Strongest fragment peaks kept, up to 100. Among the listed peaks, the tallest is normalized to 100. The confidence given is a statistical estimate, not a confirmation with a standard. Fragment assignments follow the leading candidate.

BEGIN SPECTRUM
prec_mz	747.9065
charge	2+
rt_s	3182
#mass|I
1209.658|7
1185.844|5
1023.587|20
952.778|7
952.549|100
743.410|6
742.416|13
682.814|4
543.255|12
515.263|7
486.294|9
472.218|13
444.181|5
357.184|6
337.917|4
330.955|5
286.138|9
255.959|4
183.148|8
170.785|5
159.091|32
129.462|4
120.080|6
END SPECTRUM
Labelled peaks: 742.416 [y7], 952.549 [y9], 1023.587 [y10], 1209.658 [y11], 286.138 [b3], 472.218 [b4], 543.255 [b5], 159.091 [imm(W)]
Candidate: ADVWAPLPNLATAR
ID confidence: 0.90
Modifications: none; Formula: C68H107N19O19; Theoretical neutral mass: 1493.7991 Da; Precursor mass error: -0.4 ppm; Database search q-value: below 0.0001; Species: Caenorhabditis elegans; Residues whose order the peaks leave open: A1-V3, P6-L7, P8-R14

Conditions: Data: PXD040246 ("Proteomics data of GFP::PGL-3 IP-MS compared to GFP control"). Taxonomy: Caenorhabditis elegans. Experimental condition: material: embryos; treatment: heat stress (26 °C); extract: GFP-Trap immunoprecipitation. The peptides result from digestion with trypsin. Mass spectrometer: Orbitrap Exploris 480. Fragmentation method: HCD.